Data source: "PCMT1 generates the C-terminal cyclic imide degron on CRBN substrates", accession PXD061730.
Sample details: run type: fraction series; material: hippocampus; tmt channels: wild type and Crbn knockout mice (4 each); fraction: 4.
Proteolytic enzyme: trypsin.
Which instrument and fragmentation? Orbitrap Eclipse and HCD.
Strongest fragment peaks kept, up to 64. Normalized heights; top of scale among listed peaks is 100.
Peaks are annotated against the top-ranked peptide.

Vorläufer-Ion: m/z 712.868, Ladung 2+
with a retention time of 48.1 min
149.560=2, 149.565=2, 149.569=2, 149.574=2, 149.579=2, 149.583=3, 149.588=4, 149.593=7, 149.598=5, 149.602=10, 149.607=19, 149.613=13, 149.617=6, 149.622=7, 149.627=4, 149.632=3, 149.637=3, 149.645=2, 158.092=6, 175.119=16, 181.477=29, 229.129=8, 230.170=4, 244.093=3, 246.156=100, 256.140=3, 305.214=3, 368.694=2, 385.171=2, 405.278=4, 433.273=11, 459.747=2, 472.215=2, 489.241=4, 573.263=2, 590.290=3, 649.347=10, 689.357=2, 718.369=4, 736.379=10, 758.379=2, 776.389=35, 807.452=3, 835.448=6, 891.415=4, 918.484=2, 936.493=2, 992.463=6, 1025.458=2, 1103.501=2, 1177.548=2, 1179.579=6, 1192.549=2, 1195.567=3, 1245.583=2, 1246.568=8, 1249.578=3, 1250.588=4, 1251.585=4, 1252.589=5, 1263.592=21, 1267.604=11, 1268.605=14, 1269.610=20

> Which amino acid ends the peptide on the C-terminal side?
That is arginine (R).

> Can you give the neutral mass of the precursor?
(m/z − 1.00728) × 2 = 1423.721 Da.

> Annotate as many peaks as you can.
{"246.16": "y2+", "776.39": "y8+", "175.12": "y1+", "433.27": "b1+", "649.35": "b3+", "736.38": "b4+", "229.13": "y2-NH3+", "992.46": "y10+", "835.45": "b5+", "1179.58": "b9+", "158.09": "y1-NH3+", "405.28": "a1+", "891.42": "y9+", "489.24": "y5+", "718.37": "b4-H2O+", "590.29": "y6+", "305.21": "whole tag", "244.09": "int AGD", "807.45": "a5+", "758.38": "y8-H2O+", "689.36": "y7+", "936.49": "b6+", "472.22": "y5-NH3+", "573.26": "y6-NH3+", "918.48": "b6-H2O+"}

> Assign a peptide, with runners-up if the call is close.
  (+304.21)-QTDSVTAGDAR, high